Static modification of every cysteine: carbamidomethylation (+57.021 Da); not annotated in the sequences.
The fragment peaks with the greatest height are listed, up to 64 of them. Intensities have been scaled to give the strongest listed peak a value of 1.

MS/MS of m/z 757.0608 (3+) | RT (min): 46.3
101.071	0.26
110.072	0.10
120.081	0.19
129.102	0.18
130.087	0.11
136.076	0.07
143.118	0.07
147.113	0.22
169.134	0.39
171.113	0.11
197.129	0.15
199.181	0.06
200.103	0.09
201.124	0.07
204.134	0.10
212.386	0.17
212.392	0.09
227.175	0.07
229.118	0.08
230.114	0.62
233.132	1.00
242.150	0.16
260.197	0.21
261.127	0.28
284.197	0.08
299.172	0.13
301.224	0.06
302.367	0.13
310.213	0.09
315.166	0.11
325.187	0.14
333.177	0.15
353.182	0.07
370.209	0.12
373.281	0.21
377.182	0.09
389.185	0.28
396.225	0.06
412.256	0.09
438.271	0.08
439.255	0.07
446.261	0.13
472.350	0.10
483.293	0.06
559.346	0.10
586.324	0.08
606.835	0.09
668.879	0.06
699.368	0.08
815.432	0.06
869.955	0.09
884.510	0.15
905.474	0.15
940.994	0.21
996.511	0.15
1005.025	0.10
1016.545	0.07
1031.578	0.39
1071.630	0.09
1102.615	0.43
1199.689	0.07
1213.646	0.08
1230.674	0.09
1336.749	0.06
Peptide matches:
- M(ox)LQAACIEHQDEELLVLLK - 50%
- M(ox)IQAACIEHQDEELLVLLK - 50%
Neutral mass: 2268.161 Da
Ions assigned, assuming the first:
imm(Q)	101.071
imm(H)	110.072
y1-H2O	129.102
y1-NH3	130.087
y1	147.113
b2-CH4SO	197.129
a2	233.132
y2	260.197
b2	261.127
b3-CH4SO	325.187
y3	373.281
b3	389.185
b4-CH4SO	396.225
y4	472.350
y11++	668.879
y14++	869.955
y15++	905.474
y16++	940.994
y17-NH3++	996.511
y17++	1005.025
y9	1071.630
y10	1199.689
y11	1336.749
Probably mixed in: LGIQAFEPVLIEGK/2 at m/z 757.44, with b2 171.113, y2 204.134, b3 284.197, y3 333.177, b4 412.256, y4 446.261, b5 483.293, y5 559.346, y8 884.510, y9 1031.578, y10 1102.615, y11 1230.674

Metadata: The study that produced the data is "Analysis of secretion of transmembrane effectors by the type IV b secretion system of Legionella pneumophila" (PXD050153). Source organism: Legionella pneumophila. The enzyme used for digestion was trypsin. Peptides were fragmented with HCD and the spectra were recorded on Q Exactive.